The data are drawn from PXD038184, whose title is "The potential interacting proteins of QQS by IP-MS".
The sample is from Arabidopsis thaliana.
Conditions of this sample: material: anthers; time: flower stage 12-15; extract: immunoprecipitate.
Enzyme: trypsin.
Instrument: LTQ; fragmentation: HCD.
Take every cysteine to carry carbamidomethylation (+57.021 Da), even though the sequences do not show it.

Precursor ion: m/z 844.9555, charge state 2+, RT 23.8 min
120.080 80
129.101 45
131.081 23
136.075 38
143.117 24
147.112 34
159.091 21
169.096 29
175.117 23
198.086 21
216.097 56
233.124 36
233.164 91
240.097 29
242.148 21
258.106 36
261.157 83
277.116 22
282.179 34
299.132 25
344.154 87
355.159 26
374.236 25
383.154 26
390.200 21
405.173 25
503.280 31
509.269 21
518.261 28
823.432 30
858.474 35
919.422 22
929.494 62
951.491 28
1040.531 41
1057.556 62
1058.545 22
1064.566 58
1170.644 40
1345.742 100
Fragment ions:
m/z 147.112: y1
m/z 374.236: y3
m/z 503.280: y4
m/z 858.474: y7
m/z 929.494: y8
m/z 1057.556: y9
m/z 1170.644: y10
m/z 261.157: b2
m/z 390.200: b3
m/z 518.261: b4
m/z 129.101: y1-18
m/z 1040.531: y9-17
m/z 233.164: a2
m/z 240.097: int EQ-18
m/z 242.148: int QI
m/z 258.106: int EQ
m/z 277.116: int FE
m/z 405.173: int FEQ
m/z 120.080: immonium F
Possible peptides: {"LFEQIQANQLENLK with an M+1 precursor": "highly likely, 90%"}
Mods: none
Formula: C75H122N20O24
Monoisotopic mass: 1686.8941 Da
Share of listed intensity explained: 52%
Backbone bonds with an ion: 9 of 13
Measured neutral mass: 1687.896 Da (M+1 peak)